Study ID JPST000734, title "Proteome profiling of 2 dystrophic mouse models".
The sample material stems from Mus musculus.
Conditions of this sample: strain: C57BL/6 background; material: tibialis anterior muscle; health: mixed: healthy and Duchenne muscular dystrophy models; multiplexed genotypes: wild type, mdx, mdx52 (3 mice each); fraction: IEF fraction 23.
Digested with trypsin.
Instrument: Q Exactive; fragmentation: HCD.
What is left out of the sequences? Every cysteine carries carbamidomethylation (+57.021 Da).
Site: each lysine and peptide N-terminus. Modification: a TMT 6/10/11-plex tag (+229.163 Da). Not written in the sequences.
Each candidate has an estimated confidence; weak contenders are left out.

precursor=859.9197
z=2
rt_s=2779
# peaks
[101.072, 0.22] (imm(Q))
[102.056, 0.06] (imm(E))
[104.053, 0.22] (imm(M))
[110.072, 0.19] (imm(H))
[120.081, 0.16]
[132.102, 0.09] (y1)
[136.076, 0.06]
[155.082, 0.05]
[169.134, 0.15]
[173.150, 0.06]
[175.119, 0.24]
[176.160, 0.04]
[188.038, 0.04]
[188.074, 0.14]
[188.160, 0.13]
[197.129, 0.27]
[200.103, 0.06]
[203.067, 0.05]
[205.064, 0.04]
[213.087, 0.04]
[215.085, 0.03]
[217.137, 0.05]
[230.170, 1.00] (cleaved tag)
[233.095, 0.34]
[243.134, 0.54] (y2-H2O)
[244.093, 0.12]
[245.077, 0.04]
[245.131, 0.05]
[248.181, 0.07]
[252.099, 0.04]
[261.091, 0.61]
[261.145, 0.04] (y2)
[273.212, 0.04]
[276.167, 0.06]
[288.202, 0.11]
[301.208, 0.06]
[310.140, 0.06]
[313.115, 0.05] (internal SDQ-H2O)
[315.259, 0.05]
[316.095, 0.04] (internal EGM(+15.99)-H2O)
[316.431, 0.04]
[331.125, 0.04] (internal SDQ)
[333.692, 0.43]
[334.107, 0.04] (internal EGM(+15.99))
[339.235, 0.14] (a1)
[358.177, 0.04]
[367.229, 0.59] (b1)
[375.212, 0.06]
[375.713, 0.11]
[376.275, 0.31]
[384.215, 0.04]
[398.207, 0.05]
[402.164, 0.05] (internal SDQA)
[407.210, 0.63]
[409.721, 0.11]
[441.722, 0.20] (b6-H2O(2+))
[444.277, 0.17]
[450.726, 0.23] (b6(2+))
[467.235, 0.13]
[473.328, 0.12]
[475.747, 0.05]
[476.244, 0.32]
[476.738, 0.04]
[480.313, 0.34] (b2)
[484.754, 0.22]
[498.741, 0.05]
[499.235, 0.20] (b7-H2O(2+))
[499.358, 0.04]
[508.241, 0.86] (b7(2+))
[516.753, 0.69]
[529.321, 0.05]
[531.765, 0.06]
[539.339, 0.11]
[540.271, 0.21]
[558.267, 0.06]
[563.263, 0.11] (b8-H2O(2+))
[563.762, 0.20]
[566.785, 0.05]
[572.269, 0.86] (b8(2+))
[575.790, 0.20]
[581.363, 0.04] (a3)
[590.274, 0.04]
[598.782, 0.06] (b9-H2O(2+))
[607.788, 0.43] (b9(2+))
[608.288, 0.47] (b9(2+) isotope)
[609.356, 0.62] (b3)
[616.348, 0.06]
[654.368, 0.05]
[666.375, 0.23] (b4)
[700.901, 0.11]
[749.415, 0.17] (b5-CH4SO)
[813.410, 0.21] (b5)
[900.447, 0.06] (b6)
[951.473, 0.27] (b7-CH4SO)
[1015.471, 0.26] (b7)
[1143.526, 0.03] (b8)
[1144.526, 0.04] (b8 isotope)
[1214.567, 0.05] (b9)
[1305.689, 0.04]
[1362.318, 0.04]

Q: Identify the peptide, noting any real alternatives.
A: HLEGM(+15.99)SDQAIMEL
Match confidence: 0.99
Could also be: nothing close

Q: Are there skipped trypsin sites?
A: No site was missed.

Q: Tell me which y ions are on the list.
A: y1 and y2.

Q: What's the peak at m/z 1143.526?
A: Assignment for m/z 1143.526: b8, i.e. the first 8 residues (HLEGMSDQ), charge 1+.

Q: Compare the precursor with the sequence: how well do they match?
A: The calculated value is m/z 859.9182, and the resulting error is +1.8 ppm.